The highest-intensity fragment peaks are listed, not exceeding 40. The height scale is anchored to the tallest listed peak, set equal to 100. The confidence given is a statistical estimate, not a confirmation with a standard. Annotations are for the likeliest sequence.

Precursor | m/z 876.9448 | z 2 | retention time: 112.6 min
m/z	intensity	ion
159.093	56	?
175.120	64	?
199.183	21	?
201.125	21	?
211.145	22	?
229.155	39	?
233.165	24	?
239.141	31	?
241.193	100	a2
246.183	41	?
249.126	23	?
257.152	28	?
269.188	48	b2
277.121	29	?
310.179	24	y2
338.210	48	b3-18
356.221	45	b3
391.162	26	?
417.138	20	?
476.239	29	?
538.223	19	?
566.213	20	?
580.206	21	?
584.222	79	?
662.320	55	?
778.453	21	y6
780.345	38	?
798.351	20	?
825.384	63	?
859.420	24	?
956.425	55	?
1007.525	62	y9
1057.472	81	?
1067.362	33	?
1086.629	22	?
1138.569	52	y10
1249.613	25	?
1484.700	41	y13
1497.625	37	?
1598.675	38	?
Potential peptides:
  [Acetyl]-IISMQMGGDLQQVYK (35%)

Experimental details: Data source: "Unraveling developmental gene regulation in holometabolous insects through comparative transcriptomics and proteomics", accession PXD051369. The sample derives from Bombyx mori. Sample conditions: material: whole animal; time: egg, freshly laid (white); stage: egg. Digestion enzyme: trypsin. The instrument in this experiment was Orbitrap Exploris 480; ions were fragmented by HCD.